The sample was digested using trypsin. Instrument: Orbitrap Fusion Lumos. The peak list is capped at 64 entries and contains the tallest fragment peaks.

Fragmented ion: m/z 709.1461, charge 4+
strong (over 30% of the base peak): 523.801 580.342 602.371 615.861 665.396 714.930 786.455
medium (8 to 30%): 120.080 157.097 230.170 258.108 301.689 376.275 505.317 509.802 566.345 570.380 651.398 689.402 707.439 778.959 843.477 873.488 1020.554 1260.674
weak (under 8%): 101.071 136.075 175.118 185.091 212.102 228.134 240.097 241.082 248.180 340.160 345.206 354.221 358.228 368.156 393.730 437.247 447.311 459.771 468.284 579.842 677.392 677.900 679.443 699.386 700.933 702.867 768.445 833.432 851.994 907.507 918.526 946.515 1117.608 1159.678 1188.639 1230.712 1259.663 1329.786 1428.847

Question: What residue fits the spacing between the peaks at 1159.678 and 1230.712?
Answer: The gap amounts to 71.034; the matching residue is alanine (A) at residue mass 71.037.

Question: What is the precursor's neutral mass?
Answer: Neutral mass = 4 × (m/z − 1.00728) = 2832.555 Da.

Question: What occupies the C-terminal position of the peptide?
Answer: Residue: lysine (K).

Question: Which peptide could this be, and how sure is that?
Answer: (+229.16)-QVIHPNQIAVVQEQFSPSPEK(+229.16)
Match confidence: almost certain

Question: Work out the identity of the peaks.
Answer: 101.071 -> imm. Q, 120.080 -> imm. F, 157.097 -> int(SP-CO), 185.091 -> int(SP), 212.102 -> int(PN), 228.134 -> int(VQ), 230.170 -> tag ion, 240.097 -> int(QE-H2O), 258.108 -> int(QE), 301.689 -> y3++, 340.160 -> int(PNQ), 345.206 -> y4++, 354.221 -> b4++, 358.228 -> b1, 376.275 -> y1, 393.730 -> y5++, 437.247 -> y6++, 459.771 -> b6++, 505.317 -> y2, 523.801 -> b7++, 570.380 -> b3, 580.342 -> b8++, 602.371 -> y3, 615.861 -> b9++, 665.396 -> b10++, 679.443 -> a4, 689.402 -> y4, 707.439 -> b4, 714.930 -> b11++, 768.445 -> y5-H2O, 778.959 -> b12++, 786.455 -> y5, 843.477 -> b13++, 873.488 -> y6, 907.507 -> b14++, 1020.554 -> y7, 1159.678 -> b8, 1230.712 -> b9, 1329.786 -> b10, 1428.847 -> b11

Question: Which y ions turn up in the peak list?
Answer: y1, y2, y3, y4, y5, y6 and y7.